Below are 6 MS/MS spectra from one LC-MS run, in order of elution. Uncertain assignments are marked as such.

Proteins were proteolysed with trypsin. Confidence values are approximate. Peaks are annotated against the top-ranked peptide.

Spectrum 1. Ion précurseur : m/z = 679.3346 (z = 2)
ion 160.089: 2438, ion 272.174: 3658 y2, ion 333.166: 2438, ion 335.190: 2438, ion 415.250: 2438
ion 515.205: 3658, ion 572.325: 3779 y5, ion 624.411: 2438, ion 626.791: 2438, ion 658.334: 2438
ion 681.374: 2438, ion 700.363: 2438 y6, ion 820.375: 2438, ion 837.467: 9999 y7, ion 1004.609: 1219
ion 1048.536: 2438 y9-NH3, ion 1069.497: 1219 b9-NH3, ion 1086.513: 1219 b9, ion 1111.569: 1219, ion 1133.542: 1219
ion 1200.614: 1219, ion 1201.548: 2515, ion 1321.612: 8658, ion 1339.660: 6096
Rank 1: EYLDHQSGRPR, 0.90
Precursor error: +0.9 ppm | Order taken from the database: E1-D4, S7-R9, P10-R11

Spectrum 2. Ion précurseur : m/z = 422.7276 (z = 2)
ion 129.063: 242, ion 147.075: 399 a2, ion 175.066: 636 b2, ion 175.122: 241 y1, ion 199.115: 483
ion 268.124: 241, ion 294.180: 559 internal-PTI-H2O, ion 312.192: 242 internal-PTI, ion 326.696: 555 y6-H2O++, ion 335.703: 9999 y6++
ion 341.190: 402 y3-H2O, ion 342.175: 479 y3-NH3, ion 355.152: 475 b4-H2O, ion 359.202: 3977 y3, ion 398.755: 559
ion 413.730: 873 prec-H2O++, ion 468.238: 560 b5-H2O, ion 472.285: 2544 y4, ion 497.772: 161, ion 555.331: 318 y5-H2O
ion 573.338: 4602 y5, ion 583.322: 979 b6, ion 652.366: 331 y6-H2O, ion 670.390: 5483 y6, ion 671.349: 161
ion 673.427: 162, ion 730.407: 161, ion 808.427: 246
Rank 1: SSPTIPSR, 0.95
Precursor error: -5.2 ppm | Order taken from the database: none

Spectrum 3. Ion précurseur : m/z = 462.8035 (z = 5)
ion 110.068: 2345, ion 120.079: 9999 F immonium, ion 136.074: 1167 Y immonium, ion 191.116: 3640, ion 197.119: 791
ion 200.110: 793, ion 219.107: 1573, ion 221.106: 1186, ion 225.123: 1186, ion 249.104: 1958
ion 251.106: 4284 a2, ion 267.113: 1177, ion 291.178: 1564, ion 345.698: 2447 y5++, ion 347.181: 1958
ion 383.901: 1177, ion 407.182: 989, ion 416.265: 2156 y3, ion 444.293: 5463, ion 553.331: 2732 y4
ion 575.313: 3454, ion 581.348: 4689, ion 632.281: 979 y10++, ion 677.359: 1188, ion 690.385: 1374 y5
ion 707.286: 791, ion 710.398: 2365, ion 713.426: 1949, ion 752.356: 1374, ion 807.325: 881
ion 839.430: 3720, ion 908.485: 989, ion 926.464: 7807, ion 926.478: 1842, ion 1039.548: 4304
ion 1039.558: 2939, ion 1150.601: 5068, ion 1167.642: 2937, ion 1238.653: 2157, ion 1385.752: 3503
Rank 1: DYQDFQHLDNDNDHHQLR, 0.60

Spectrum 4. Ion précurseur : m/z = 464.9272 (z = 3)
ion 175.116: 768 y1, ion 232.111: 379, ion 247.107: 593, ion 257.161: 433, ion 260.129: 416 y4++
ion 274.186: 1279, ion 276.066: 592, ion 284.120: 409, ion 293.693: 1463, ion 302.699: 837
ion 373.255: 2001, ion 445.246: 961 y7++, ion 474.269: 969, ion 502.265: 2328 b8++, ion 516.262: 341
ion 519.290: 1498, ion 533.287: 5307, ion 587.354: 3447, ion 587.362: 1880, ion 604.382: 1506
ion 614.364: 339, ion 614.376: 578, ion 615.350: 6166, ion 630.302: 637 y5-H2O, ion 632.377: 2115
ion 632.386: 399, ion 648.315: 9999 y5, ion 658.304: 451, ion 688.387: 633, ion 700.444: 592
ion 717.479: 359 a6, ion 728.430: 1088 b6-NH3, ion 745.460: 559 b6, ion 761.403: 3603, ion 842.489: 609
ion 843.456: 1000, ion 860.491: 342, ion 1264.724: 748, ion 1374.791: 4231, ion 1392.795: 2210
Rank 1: LRAYIKEESQR, 0.55; else LRAYKIEESQR, 0.05
The peaks leave doubt about the order of one residue pair.

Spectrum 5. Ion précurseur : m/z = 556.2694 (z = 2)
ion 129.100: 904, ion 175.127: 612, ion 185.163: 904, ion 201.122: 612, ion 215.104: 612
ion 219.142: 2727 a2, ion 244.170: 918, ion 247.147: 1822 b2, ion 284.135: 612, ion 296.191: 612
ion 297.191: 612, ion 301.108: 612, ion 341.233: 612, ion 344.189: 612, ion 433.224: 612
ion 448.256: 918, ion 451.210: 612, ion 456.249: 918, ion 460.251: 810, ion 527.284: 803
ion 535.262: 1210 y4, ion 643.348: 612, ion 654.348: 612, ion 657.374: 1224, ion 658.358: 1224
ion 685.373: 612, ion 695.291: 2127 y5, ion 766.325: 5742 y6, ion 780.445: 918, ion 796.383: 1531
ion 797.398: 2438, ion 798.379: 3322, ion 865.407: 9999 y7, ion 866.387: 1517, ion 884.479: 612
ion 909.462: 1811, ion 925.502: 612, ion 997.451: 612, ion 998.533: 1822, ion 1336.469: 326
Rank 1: FVVAC(cam)SSWR, 0.90
Precursor error: -3.4 ppm | Order taken from the database: F1-V2, S6-R9

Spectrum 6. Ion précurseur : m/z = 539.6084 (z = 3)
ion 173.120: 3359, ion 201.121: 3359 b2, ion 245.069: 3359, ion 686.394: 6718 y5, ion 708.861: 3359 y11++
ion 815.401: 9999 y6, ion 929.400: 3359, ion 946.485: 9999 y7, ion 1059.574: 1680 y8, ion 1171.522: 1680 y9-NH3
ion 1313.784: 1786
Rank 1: SLIDELMEVQHFR, 0.85
Precursor error: +0.3 ppm | Order taken from the database: S1-L2, I3-E5, V9-R13